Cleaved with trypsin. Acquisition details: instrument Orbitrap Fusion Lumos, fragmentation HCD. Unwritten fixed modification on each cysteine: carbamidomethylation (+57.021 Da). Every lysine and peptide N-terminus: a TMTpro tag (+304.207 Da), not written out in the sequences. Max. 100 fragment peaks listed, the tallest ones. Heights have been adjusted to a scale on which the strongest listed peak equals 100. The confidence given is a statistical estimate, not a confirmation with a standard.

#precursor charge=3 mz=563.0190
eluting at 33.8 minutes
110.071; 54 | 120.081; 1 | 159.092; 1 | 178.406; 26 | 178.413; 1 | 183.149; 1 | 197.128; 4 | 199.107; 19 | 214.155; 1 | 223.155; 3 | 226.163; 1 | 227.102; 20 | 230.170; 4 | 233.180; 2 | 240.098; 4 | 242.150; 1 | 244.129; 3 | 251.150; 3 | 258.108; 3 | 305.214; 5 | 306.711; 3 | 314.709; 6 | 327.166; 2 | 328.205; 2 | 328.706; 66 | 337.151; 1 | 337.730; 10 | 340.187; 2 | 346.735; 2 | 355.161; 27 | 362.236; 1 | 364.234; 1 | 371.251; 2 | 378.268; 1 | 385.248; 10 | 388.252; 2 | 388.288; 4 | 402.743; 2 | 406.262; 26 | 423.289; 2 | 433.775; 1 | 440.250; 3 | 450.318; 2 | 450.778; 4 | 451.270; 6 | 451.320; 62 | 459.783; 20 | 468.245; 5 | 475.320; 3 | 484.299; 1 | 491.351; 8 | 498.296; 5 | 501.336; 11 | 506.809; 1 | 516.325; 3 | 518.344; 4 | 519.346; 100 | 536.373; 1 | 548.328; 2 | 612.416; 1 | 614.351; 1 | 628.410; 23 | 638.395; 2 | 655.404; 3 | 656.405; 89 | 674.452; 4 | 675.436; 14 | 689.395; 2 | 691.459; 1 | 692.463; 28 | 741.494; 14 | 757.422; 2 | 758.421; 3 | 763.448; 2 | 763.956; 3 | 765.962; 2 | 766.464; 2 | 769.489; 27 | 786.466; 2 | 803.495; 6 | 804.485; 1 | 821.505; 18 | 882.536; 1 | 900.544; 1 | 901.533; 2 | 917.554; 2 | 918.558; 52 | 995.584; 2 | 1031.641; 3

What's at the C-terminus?
Lysine, K.

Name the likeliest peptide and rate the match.
TIHLPEQLK [high]

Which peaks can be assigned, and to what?
mz,ion
110.07,H immonium
199.11,internal-PE-CO
214.16,internal-QL-CO
223.16,internal-IH-CO
226.16,y1++
227.10,internal-PE
240.10,internal-EQ-H2O
242.15,internal-QL
251.15,internal-IH
258.11,internal-EQ
305.21,intact tag
328.71,b3++
337.15,internal-PEQ-H2O
340.19,internal-LPE
346.74,y3++
355.16,internal-PEQ
364.23,internal-IHL
378.27,a1
385.25,b4++
402.74,y4-NH3++
406.26,b1
433.78,b5++
450.78,y5-H2O++
451.27,y5-NH3++
451.32,y1
459.78,y5++
468.25,internal-LPEQ
491.35,a2
498.30,b6++
501.34,b2-H2O
516.33,y6++
519.35,b2
628.41,a3
638.40,b3-H2O
656.41,b3
674.45,y3-H2O
675.44,y3-NH3
692.46,y3
741.49,a4
769.49,b4
803.50,y4-H2O
804.49,y4-NH3
821.51,y4
900.54,y5-H2O
901.53,y5-NH3
918.56,y5
995.58,b6
1031.64,y6

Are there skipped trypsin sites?
None present.